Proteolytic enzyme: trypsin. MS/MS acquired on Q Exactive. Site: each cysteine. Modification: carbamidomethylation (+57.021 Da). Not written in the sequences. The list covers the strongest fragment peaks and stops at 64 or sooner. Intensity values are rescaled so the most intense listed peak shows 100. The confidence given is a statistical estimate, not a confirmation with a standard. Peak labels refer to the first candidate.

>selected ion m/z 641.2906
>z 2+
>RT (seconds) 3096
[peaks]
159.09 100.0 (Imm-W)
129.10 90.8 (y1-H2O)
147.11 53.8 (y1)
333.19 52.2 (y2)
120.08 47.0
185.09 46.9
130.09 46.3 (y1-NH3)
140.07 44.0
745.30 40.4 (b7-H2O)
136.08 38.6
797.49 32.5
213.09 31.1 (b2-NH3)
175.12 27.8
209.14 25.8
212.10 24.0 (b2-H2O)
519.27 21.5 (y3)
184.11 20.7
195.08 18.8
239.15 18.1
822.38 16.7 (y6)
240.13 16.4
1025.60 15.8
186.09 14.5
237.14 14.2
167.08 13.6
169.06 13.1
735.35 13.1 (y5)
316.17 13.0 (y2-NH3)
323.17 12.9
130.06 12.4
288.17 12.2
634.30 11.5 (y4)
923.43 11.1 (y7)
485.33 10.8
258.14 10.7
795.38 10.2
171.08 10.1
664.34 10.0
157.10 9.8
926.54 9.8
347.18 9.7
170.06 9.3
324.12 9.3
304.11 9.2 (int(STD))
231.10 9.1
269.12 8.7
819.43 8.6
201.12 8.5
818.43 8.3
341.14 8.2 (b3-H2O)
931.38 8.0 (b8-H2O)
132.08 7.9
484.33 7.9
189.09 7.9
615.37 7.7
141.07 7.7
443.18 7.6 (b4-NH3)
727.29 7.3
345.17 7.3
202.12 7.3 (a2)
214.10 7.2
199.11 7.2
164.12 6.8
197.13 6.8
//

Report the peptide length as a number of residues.
A total of 10 residues.

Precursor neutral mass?
1280.567 Da, i.e. (m/z − 1.00728) × 2.

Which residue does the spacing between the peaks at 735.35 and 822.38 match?
With a residue mass of 87.03, serine (S) matches the gap of 87.03.

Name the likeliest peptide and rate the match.
QTETSTDWWK
Confidence: 0.99